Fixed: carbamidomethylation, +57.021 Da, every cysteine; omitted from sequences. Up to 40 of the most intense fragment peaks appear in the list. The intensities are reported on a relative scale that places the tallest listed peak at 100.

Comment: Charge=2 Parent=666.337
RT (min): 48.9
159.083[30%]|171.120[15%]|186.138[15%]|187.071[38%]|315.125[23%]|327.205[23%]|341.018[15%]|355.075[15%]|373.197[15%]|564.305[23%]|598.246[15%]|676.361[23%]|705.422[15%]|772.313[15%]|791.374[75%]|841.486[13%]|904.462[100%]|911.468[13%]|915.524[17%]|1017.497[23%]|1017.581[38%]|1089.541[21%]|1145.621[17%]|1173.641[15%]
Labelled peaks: y6 676.361; y7 +D 791.374; y8 +L 904.462; y10 +QL 1145.621; b2 +DA 187.071; b3 +Q 315.125; y10-H2O²⁺ 564.305
Potential peptides: {"DAQLLDTLEGEK": 0.90}
Modified residues: none; Intensity explained: 49%; Order not shown by the fragments: D1-A2, T7-K12

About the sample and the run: Digestion protease: trypsin. Recorded on Orbitrap Fusion.